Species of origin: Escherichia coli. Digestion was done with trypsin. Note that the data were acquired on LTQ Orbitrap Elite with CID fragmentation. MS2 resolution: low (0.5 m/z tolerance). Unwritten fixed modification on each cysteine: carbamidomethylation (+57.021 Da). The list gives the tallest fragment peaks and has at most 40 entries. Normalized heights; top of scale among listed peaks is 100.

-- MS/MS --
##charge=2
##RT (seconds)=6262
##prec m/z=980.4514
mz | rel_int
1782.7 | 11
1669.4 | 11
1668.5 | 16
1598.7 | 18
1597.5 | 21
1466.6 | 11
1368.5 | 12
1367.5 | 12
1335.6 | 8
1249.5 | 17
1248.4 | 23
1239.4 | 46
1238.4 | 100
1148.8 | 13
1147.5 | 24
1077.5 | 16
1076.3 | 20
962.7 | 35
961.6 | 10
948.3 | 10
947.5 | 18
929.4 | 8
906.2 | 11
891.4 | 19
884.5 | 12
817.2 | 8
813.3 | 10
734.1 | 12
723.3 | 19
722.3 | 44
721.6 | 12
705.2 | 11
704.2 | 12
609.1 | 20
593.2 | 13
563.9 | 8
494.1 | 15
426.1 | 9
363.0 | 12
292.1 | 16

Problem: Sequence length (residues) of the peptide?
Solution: Number of residues: 17.

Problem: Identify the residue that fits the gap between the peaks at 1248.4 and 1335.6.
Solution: They sit 87.2 apart, and that matches serine (S) (residue mass 87.0).

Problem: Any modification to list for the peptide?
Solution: No, none.

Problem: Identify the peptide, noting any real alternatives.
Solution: LKTSYEPQEATSMMALC
How sure: confident

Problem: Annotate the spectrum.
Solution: 292.1 y2 | 363.0 y3 | 494.1 y4 | 593.2 b5 | 704.2 b6-H2O | 722.3 b6 | 723.3 b6 iso1 | 813.3 y7 | 891.4 b16 2+ | 929.4 b8-H2O | 947.5 b8 | 948.3 b8 iso1 | 1076.3 b9 | 1147.5 b10 | 1238.4 y11 | 1239.4 y11 iso1 | 1248.4 b11 | 1249.5 b11 iso1 | 1335.6 b12 | 1367.5 y12 | 1368.5 y12 iso1 | 1466.6 b13 | 1597.5 b14 | 1598.7 b14 iso1

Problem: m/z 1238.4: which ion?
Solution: The peak at m/z 1238.4 belongs to y11, i.e. the last 11 residues (PQEATSMMALC), charge 1+.

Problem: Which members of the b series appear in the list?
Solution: b5, b6, b8, b9, b10, b11, b12, b13, b14 and b16.

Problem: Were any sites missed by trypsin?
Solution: 1 missed, following K2.

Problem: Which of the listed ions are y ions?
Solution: y2, y3, y4, y7, y11 and y12.